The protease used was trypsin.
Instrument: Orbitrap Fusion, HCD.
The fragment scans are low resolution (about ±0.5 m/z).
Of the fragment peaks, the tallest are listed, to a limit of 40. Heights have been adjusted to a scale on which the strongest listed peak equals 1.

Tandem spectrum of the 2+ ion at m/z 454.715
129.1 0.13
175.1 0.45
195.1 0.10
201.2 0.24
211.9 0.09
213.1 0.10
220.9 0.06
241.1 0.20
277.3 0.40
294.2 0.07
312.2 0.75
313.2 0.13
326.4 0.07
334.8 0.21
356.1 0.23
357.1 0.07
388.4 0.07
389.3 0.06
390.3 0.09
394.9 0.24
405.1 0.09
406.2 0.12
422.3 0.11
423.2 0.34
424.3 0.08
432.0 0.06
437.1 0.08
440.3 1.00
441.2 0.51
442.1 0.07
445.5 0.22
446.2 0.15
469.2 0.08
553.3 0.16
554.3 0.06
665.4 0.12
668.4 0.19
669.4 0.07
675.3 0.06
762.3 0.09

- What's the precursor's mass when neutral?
  With 1.00728 as the proton mass, (m/z − 1.00728) × 2 = 907.415 Da.

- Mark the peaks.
  175.1 (y1), 312.2 (y2), 440.3 (y3), 553.3 (y4), 277.3 (y4++), 668.4 (y5), 334.8 (y5++), 241.1 (b2), 356.1 (b3), 469.2 (b4), 294.2 (y2-H2O), 422.3 (y3-H2O), 423.2 (y3-NH3), 390.3 (y6-H2O++), 213.1 (a2), 445.5 (precursor-H2O++), 357.1 (b3 isotope), 424.3 (y3-NH3 isotope), 554.3 (y4 isotope), 669.4 (y5 isotope)

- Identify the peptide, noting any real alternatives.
  (pyro)-QEDIQHR (confidence 99%)

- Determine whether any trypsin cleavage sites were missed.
  Zero missed sites.

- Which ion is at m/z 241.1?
  Peak at m/z 241.1, assigned b2: the first 2 residues (QE), charge 1+.

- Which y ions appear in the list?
  y1, y2, y3, y4 and y5.

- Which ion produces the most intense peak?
  The identity of the m/z 440.3 peak is y3: the last 3 residues (QHR), charge 1+.